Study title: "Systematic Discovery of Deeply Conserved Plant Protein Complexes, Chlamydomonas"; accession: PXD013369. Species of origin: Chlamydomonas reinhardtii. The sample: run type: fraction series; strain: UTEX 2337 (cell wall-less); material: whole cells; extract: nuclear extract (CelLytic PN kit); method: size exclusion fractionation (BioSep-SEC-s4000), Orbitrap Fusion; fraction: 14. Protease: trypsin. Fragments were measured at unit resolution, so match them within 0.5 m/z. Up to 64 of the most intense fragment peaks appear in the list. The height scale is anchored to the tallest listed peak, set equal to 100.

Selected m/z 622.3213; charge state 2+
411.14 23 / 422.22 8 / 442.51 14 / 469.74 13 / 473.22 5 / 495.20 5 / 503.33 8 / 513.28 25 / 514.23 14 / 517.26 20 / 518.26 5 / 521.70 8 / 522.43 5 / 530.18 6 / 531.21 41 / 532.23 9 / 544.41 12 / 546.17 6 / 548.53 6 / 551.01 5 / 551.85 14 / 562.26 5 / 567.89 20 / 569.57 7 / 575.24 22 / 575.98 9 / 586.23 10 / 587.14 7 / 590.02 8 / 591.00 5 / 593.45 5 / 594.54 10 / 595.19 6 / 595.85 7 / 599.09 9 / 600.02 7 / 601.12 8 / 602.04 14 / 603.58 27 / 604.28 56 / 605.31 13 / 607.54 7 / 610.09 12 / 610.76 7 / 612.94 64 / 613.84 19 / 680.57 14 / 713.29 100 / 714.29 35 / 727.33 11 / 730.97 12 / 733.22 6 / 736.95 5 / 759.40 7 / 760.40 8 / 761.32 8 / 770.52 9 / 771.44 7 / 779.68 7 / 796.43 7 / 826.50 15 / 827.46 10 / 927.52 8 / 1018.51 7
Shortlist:
1. VGC[Carbamidomethyl]TLPVPDASK (confidence 90%)
PTMs: carbamidomethylation on C3; Error: +0.2 ppm; Share of listed intensity explained: 41%; From protein: Fibrocystin-L (CHLRE_07g340450v5, A0A2K3DKH4); Location: 193-204; Organism: Chlamydomonas reinhardtii; Measured neutral mass: 1242.628 Da; Order taken from the database: V1-G2, P6-V7, P8-K12
Peak labels:
y5 517.26
y7 +PV 713.29
y8 +L 826.50
y9 +T 927.52
y10(2+) +C[Carbamidomethyl] 544.41
b5 531.21
b7 +PV 727.33
b5-H2O 513.28
a8 796.43
precursor-H2O(2+) 612.94
y5+i 518.26
b5+i 532.23
y7+i 714.29
y8+i 827.46